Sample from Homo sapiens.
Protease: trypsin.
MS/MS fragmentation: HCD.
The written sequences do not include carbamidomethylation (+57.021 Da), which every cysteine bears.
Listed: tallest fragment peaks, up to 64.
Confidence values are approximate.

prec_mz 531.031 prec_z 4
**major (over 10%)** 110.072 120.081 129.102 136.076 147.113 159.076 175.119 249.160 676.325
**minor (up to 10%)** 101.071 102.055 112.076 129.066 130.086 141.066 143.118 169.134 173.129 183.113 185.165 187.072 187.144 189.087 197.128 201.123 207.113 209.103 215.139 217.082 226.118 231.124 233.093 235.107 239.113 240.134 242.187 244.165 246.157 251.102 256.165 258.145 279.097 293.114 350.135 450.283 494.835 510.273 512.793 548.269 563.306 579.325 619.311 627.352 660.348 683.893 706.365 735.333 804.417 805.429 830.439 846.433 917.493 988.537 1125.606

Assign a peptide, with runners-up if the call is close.
1. LYDAYELKHALKGAGTNEK (firm, 99%)

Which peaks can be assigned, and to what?
Y immonium = 136.076; y1-H2O = 129.102; a2 = 249.160; H immonium = 110.072; y7 = 676.325; y1 = 147.113; internal-GT = 159.076; y1-NH3 = 130.086; internal-YD = 279.097; y11++ = 563.306; internal-AY-CO = 207.113; internal-YDA = 350.135; E immonium = 102.055; y8 = 804.417; internal-HA = 209.103; internal-YD-CO = 251.102; internal-DA = 187.072; internal-LK = 242.187; internal-YE = 293.114; y5 = 548.269; y11 = 1125.606; y2-H2O = 258.145; internal-AY = 235.107; y13++ = 683.893; y6 = 619.311; internal-GT-H2O = 141.066; y10 = 988.537; internal-LKHA = 450.283; y9 = 917.493; internal-GA = 129.066; y12++ = 627.352; internal-GA-CO = 101.071

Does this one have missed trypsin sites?
The sequence shows 2: after K8 and K12.

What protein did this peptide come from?
Annexin A5 (ANXA5, P08758), residues 90 to 108.

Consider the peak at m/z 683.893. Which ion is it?
The peak at m/z 683.893 is y13++: the last 13 residues (LKHALKGAGTNEK), charge 2+.